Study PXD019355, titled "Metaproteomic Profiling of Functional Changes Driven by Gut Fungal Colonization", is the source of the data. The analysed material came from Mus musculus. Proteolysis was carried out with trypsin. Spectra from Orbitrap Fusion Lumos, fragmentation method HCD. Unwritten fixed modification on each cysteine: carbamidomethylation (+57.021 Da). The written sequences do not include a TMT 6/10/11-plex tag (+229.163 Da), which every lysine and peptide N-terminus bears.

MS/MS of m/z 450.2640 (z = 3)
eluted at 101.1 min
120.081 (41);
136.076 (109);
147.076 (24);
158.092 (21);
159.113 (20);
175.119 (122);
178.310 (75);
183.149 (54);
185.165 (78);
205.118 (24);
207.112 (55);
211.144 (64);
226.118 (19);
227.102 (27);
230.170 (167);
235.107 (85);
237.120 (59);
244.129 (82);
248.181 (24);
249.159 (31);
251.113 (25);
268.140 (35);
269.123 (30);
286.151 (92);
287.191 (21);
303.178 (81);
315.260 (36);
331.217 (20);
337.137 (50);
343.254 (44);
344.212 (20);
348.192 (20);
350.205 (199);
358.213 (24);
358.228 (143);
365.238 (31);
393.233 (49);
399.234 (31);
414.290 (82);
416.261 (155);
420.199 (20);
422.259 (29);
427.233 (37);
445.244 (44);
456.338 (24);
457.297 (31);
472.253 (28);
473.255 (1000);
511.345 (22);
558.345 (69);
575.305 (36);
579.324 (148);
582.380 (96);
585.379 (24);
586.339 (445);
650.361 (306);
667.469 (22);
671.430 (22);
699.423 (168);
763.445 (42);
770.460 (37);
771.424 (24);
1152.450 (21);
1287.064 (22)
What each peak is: 136.076 is Imm-Y, 158.092 is y_1-NH3, 175.119 is y_1, 207.112 is internal AY-CO, 230.170 is whole tag, 235.107 is internal AY, 286.151 is y_2-NH3, 303.178 is y_2, 348.192 is internal LAY, 358.228 is b_1, 399.234 is y_3-NH3, 416.261 is y_3, 473.255 is b_2, 558.345 is a_3, 579.324 is y_4, 586.339 is b_3, 650.361 is y_5, 671.430 is a_4, 699.423 is b_4, 763.445 is y_6, 770.460 is b_5
Ranking:
1. QDLLAYLQR | 99%
Elemental formula: C58[13C]4H102N15[15N]O17 | Precursor mass error: -0.9 ppm | Cleavages seen: 8 of 8 | Precursor neutral mass: 1347.770 Da | Order not fixed by the main ion series: none